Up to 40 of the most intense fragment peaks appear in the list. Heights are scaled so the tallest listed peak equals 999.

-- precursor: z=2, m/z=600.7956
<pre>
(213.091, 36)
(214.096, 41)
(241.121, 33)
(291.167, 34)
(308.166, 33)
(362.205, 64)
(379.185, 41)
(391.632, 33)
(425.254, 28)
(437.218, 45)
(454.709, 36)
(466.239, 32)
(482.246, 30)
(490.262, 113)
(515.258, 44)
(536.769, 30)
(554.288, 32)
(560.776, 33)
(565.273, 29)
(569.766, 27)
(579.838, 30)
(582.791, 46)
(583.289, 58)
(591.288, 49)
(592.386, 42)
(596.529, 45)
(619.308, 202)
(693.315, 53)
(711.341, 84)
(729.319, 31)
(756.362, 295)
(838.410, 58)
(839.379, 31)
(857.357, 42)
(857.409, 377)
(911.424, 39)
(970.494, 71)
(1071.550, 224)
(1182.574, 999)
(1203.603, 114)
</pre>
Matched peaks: y3 (291.167) | y4 (362.205) | y5 (490.262) | y6 (619.308) | b6-H2O (693.315) | b6 (711.341) | y7 (756.362) | b7 (839.379) | y8 (857.409) | y9 (970.494) | y10 (1071.550)
Proposed sequence: ETITHEQAGSK (0.99)
Chemical formula: C49H81N15O20 | Calculated monoisotopic mass: 1199.5782 Da | Intensity explained: 42% | Bond coverage: 8 of 10 | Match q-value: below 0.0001 | Protein: PyrC-1, dihydroorotase, multifunctional complex type protein (pyrC-1, Q57E74) | Protein's organism: Brucella abortus | Neutral mass: 1199.577 Da

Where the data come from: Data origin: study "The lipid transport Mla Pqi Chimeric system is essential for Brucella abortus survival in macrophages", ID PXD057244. The sample under study is from Brucella abortus. Conditions of this sample: material: cell lysate; extract: Strep-tag affinity pull-down of MpcA (MagStrep XT beads). Digest: trypsin. Measurements were performed with timsTOF Pro as the instrument.